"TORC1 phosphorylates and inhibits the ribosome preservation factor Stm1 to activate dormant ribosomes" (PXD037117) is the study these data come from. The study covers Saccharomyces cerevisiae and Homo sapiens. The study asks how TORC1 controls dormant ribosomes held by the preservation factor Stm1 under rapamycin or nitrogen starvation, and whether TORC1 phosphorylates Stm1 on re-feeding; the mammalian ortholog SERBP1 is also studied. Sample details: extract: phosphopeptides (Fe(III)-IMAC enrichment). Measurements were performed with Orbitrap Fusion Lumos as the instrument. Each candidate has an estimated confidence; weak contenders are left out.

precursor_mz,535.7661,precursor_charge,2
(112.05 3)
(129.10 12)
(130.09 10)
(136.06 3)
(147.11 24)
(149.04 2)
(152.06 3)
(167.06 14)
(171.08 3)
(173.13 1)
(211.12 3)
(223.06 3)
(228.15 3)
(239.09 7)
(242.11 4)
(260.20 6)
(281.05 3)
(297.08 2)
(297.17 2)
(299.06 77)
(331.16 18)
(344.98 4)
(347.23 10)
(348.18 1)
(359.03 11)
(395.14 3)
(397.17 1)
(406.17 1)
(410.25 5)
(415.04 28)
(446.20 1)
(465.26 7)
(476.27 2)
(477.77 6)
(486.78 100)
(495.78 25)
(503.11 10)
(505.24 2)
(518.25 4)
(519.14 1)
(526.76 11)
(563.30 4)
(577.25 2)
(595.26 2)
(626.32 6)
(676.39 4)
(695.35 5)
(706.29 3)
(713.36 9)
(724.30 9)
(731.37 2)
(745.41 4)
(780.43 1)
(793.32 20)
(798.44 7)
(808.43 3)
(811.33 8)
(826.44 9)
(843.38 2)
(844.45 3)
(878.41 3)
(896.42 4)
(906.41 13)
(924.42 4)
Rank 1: ARS[+79.9663]LSESIK, probability 0.99
PTMs: phosphorylation on S3
Theoretical neutral mass: 1069.5169 Da
Precursor mass error: +0.7 ppm
Stretches of unproven order: A1-R2
Annotation: p-H3PO4++ (486.78), y1+ (147.11), b7-H2O+ (793.32), b8-H2O+ (906.41), y1-H2O+ (129.10), p-H2O++ (526.76), y1-NH3+ (130.09), y3+ (347.23), b7-H3PO4+ (713.36), b8-H3PO4+ (826.44), b6+ (724.30), b7+ (811.33), y2+ (260.20), b6-H3PO4+ (626.32), b4-H3PO4+ (410.25), a8+ (896.42), y6+ (676.39), y7-H3PO4+ (745.41), b8+ (924.42), y5+ (563.30), b2-NH3+ (211.12), b6-H2O+ (706.29), b2+ (228.15), b3+ (395.14), b5-H2O+ (577.25), y7+ (843.38), b3-H3PO4+ (297.17), b5+ (595.26), y4+ (476.27), b7-H2O++ (397.17), b7++ (406.17)